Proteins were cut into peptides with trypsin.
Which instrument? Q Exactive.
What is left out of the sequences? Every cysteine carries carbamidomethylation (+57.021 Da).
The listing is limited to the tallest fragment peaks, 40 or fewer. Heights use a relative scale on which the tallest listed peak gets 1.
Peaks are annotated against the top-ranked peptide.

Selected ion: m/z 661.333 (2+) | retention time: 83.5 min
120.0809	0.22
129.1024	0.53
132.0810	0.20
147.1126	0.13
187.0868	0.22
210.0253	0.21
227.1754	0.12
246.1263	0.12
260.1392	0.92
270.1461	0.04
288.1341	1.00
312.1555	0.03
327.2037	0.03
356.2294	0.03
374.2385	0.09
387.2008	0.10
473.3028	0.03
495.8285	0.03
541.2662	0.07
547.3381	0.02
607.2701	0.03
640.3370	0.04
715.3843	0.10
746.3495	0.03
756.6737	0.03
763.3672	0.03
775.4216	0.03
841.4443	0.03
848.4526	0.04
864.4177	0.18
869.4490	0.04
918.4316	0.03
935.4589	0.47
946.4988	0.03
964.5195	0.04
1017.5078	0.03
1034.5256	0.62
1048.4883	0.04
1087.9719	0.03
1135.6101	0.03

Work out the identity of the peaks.
607.27	y5
763.37	y6 +R
864.42	y7 +T
935.46	y8 +A
1034.53	y9 +V
288.13	b2 +TW
387.20	b3 +V
715.38	b6 +ATR
746.35	y6-NH3
918.43	y8-NH3
1017.51	y9-NH3
541.27	b5-H2O
260.14	a2
120.08	immonium F

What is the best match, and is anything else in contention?
TWVATRPDTQF
Reliability: firm, 99%
Likely also present: GKGLFCAIVINK, charge 2, m/z 660.38; its peaks: y1 147.11, b4 356.23, y3 374.24, y4 473.30, y8 964.52